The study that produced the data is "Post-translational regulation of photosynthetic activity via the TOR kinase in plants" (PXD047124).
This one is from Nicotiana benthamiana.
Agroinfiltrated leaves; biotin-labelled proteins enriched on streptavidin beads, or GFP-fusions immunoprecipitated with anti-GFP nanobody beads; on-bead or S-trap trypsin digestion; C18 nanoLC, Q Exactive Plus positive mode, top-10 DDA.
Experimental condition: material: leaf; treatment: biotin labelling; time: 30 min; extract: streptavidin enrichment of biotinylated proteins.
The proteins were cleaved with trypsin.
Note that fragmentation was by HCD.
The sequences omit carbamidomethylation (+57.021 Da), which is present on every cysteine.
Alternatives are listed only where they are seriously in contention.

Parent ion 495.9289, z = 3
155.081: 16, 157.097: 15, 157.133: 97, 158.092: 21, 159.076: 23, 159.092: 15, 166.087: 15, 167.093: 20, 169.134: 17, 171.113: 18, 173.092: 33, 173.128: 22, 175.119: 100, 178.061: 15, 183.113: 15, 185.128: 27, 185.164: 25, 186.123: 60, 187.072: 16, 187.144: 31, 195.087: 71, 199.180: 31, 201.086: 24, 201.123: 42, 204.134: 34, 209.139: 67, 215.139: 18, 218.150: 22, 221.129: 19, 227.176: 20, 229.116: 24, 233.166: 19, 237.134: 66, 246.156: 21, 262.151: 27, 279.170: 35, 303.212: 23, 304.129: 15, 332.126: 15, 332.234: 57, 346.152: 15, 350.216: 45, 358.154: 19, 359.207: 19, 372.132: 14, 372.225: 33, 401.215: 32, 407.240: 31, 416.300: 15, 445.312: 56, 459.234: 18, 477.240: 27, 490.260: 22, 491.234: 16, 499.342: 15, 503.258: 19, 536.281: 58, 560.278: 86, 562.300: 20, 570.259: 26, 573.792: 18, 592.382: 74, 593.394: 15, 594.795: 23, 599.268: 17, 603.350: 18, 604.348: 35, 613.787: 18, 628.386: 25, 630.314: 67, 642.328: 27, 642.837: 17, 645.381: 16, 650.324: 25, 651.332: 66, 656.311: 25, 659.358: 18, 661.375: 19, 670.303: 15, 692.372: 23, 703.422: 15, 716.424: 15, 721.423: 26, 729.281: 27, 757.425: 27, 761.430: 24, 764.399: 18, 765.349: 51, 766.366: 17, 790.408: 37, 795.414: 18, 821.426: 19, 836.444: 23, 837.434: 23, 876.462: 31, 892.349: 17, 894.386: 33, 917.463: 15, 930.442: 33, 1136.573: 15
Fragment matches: y3+ (332.234) | y4+ (445.312) | y5+ (592.382) | y6+ (721.423) | y7+ (836.444) | y10+ (1136.573) | b2+ (237.134) | b3+ (350.216) | b4+ (407.240) | b5+ (536.281) | b6+ (650.324) | b7+ (765.349) | b8+ (894.386) | y6-H2O+ (703.422) | y10-NH3++ (560.278) | a2+ (209.139)
Proposed peptide: HVIGENDEFIGKK
Confidence: 99%
Modifications: none
Mass error: +1.7 ppm
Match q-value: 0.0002
Measured neutral mass: 1484.765 Da
Residues the ladder does not order: H1-V2, G11-K13